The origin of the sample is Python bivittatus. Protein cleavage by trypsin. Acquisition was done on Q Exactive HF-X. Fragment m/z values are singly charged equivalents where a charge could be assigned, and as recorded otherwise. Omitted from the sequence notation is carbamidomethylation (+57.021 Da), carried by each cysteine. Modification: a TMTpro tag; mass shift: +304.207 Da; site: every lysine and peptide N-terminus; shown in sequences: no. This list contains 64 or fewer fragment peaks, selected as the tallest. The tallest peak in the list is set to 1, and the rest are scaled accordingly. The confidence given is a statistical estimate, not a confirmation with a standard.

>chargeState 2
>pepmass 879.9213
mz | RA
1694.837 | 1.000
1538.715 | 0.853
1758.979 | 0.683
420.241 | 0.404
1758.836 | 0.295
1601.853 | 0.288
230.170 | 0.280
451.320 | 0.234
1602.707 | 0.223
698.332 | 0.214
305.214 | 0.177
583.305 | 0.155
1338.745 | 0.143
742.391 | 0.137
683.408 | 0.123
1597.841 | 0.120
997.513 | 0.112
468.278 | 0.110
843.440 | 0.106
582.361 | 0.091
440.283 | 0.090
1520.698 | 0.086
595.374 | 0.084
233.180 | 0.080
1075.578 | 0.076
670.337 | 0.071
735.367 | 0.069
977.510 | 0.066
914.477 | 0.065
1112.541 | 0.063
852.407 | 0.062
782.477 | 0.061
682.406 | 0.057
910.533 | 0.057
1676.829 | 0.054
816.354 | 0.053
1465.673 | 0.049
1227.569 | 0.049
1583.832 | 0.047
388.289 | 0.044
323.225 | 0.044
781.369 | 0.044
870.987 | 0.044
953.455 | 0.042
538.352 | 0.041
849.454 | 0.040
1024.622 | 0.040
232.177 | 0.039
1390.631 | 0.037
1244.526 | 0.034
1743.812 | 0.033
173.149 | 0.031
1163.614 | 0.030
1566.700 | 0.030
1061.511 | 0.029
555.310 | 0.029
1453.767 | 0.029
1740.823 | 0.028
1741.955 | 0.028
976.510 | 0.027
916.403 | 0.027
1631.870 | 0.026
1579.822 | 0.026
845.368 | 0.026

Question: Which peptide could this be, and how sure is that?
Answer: YDDM[Oxidation]ATCMK
Match confidence: high, 99%

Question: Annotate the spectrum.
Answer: y1 +K 451.32, y2 +M 582.36, y3 +C 742.39, y4 +T 843.44, y5 +A 914.48, y6 +M[Oxidation] 1061.51, b1 +Y 468.28, b2 +D 583.31, b3 +D 698.33, b4 +M[Oxidation] 845.37, b5 +A 916.40, y6-CH4SO 997.51, y7-CH4SO 1112.54, y8-CH4SO 1227.57, b4-CH4SO 781.37, b5-CH4SO 852.41, b6-CH4SO 953.46, b8-CH4SO 1244.53, a1 440.28, a2 555.31, a3 670.34, precursor 1758.84, intact tag 305.21